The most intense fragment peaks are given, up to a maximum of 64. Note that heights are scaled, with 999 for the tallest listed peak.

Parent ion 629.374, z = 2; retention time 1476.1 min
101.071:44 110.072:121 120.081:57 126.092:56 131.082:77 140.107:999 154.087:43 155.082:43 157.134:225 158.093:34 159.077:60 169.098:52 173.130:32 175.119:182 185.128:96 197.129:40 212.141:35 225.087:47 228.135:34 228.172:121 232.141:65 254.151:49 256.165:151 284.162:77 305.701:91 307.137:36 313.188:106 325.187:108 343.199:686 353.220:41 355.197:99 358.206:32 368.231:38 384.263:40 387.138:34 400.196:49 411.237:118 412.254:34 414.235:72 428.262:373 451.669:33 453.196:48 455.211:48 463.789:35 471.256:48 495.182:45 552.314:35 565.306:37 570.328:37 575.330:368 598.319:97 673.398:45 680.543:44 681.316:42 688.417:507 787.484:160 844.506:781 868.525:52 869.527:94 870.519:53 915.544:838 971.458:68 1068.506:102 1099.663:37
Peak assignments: immonium F = 120.08, a2 = 131.08, y1-NH3 = 158.09, b2 = 159.08, y1 = 175.12, internal-PV = 197.13, internal-AGV = 228.14, internal-AK(+56.03)-CO = 228.17, y2 = 232.14, internal-PVG = 254.15, internal-AK(+56.03) = 256.17, internal-K(+56.03)AG = 313.19, b3-H2O = 325.19, b3 = 343.20, y4-NH3 = 411.24, internal-K(+56.03)AGV = 412.25, b4 = 414.24, y4 = 428.26, b5 = 471.26, b6-H2O = 552.31, b6 = 570.33, y5 = 575.33, y6 = 688.42, y7 = 787.48, y8 = 844.51, y9 = 915.54, y10 = 1099.66
Sequence: SAK(+56.03)AGVIFPVGR (confidence 0.90)
Molecular formula: C58H96N16O15; Monoisotopic mass: 1256.7241 Da; Bond coverage: 9 of 11; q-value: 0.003; Protein match: Core histone macro-H2A.1 (MACROH2A1, O75367); Residues: 16-27; Species: Homo sapiens

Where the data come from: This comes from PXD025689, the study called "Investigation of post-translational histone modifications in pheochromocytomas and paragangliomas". Organism(s): Homo sapiens. Global histone post-translational modifications were profiled in formalin-fixed paraffin-embedded pheochromocytoma and paraganglioma tumours of known genetic aetiology, to complement DNA methylation data. The design compares Cluster 1A (succinate dehydrogenase-deficient, SDHx) tumours with tumours of other classes, plus one normal adrenal medulla control. The sample: extract: histone enrichment, propionylation and phenyl isocyanate derivatisation. Protein digestion was performed with trypsin. MS instrument: Q Exactive HF.